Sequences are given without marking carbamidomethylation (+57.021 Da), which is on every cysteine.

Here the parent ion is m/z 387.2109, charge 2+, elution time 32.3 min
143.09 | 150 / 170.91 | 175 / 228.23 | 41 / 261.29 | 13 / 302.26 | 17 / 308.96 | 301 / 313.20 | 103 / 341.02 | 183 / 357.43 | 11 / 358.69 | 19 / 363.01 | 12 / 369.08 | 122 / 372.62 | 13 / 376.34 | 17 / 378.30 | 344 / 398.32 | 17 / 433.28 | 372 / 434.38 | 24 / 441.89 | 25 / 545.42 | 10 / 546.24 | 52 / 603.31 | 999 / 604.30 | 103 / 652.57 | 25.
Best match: GLGLGDGGK, firm
PTMs: none; Molecular formula: C32H56N10O12; Mass error: -0.9 ppm; Cleavages seen: 4 of 8; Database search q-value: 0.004; Source protein: Uncharacterized protein (NPIL_72651, A0A8X6JY26); Taxon: Nephila pilipes; Cleavage: one end was not made by the enzyme
Labelled peaks: [(143.09, "a2"), (170.91, "b2"), (228.23, "b3"), (313.20, "a4"), (341.02, "b4"), (378.30, "precursor-H2O++"), (398.32, "b5"), (433.28, "y5"), (434.38, "y5 iso1"), (546.24, "y6"), (603.31, "y7"), (604.30, "y7 iso1")]

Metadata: The sample material stems from Nephila pilipes. Digestion protease: trypsin. The spectra were recorded on LTQ Orbitrap. Expect fragment mass errors of up to 0.5 m/z.